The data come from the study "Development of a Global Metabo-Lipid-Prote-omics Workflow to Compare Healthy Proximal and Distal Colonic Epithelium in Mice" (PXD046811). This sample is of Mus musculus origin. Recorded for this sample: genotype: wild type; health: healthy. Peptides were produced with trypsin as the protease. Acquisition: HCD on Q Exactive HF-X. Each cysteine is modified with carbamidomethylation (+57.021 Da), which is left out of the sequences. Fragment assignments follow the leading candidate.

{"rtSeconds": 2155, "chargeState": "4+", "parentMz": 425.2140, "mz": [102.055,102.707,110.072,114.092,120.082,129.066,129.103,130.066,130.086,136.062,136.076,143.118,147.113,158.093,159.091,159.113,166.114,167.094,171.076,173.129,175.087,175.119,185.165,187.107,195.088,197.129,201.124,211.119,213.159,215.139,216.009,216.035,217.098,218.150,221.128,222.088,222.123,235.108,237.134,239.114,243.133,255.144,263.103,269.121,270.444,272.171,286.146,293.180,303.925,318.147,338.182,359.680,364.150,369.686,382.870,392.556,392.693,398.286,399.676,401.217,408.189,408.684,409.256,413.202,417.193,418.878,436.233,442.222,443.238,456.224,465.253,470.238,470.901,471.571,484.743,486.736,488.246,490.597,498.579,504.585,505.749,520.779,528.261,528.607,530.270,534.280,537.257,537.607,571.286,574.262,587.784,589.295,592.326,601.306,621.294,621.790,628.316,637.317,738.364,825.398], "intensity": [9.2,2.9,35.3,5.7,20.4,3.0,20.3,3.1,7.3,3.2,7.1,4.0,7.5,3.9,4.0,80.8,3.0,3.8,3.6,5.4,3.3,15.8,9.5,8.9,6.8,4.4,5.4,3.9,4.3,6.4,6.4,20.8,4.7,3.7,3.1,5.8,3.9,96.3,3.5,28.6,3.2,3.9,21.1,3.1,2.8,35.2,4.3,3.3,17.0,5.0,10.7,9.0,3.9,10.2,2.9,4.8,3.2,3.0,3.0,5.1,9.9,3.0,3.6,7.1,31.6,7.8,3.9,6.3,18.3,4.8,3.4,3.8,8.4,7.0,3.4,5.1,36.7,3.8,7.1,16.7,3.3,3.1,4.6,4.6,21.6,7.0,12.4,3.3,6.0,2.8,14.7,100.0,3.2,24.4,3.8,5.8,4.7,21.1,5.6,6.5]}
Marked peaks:
mz,ion
110.072,imm H
120.082,imm F
158.093,y1-NH3
159.113,a2
175.119,y1
187.107,b2
222.123,y4++
338.182,internal VTH
369.686,y7++
413.202,y8++
443.238,y4
470.901,y13+++
486.736,y9++
504.585,y14+++
528.261,y10-H2O++
530.270,y5
537.257,y10++
537.607,y15+++
587.784,y11++
601.306,y6
637.317,y12++
738.364,y7
825.398,y8
Match: SVTHVTTFSHASPGNR (very strong)
PTMs: none | Formula: C72H112N24O24 | Monoisotopic mass: 1696.8281 Da | Mass error: -0.7 ppm | Share of listed intensity explained: 33% | Cleavages seen: 13 of 15 | From protein: Smoothelin (Smtn, Q921U8) | Protein positions: 521-536 | Taxon: Mus musculus | Precursor neutral mass: 1696.827 Da | Peptide ends: one end was not made by the enzyme | Residues the ladder does not order: P13-N15